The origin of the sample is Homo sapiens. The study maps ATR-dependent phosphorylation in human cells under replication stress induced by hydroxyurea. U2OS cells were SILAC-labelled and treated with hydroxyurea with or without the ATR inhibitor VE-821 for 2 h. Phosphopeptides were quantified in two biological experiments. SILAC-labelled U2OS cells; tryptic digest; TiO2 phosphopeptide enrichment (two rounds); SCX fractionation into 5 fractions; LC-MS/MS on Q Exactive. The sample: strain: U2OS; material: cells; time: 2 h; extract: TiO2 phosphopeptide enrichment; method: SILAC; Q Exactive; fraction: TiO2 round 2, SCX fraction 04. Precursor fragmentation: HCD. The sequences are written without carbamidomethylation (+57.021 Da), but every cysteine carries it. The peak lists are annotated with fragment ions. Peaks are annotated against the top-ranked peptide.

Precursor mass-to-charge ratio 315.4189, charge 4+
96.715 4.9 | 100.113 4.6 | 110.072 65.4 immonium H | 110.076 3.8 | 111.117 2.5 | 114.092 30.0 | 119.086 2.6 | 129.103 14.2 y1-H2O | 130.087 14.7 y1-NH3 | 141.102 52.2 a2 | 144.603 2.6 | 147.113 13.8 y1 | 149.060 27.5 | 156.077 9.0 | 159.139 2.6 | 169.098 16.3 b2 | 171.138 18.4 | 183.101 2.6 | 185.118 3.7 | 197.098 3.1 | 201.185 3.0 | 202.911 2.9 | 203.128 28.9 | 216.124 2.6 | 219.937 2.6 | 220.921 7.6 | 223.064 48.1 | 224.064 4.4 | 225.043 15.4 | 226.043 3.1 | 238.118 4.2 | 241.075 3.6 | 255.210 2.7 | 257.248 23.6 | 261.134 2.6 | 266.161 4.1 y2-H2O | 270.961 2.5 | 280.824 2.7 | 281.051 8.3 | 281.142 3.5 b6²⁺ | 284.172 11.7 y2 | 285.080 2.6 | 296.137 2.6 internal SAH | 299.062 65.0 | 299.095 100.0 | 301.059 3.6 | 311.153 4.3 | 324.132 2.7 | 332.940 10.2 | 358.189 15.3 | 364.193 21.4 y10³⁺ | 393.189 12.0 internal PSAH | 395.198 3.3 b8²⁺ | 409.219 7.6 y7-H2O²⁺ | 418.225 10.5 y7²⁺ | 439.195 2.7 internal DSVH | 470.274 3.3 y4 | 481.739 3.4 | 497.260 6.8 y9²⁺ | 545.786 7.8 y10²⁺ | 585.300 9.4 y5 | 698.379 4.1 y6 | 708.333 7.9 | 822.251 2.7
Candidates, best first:
- PAPSAHLDSVHK, 0.99
Calculated mass: 1257.6466 Da | Precursor error: -0.1 ppm | Cleavages seen: 8 of 11 | Protein: Rho family-interacting cell polarization regulator 1 (RIPOR1, Q6ZS17) | Location: 525-536 | Observed mass: 1257.646 Da